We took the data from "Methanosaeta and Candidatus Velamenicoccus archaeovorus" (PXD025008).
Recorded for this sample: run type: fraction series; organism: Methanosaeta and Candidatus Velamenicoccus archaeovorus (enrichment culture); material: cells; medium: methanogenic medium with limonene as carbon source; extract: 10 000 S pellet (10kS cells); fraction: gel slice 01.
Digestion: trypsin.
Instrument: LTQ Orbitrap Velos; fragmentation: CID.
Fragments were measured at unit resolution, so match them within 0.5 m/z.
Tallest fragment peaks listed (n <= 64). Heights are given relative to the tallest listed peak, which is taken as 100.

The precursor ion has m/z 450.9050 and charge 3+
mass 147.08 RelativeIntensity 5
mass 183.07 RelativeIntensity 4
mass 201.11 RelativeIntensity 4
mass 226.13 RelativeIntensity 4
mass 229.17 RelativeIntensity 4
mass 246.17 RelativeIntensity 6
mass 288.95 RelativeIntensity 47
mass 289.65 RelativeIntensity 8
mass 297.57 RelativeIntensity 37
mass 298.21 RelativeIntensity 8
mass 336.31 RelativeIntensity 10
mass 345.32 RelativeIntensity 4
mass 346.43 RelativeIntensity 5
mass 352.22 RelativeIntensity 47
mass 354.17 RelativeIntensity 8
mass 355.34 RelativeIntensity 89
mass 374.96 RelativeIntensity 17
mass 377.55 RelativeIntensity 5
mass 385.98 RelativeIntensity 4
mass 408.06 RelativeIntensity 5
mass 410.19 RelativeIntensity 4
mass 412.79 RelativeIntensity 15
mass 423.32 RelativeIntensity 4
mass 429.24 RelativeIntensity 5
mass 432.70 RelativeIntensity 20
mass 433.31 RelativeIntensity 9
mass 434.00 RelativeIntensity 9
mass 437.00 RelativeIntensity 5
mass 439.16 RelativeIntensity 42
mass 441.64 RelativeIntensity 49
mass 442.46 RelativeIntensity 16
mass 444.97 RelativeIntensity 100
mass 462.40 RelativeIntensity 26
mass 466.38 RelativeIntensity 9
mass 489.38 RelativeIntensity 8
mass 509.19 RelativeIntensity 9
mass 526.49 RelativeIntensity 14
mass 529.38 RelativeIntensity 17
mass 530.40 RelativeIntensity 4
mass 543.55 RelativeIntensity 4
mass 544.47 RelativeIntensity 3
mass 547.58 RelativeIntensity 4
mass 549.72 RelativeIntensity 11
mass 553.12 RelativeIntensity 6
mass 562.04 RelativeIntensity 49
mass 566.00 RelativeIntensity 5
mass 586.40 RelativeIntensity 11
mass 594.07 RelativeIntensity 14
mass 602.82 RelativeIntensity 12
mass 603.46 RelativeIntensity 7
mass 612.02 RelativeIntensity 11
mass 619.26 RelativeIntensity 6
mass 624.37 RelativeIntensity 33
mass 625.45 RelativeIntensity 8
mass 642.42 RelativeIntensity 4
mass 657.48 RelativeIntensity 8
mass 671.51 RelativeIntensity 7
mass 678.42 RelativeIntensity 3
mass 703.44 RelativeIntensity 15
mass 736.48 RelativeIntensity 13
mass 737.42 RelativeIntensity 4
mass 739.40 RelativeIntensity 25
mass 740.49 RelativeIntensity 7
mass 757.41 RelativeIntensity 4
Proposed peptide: EVAKVDDQYRK
Confidence in the match: confident, 99%
Mods: none; Calculated mass: 1349.6939 Da; Precursor error: -0.6 ppm; Share of listed intensity explained: 37%; Backbone bonds with an ion: 8 of 10
Annotated peaks: prec-H2O+++ 444.97; y5++ 355.34; y9++ 562.04; y7++ 462.40; b7-H2O 739.40; y6++ 412.79; y8++ 526.49; y3 466.38; b7-H2O isotope 740.49; y1 147.08; b6 642.42; b2 229.17; a2 201.11; b7 757.41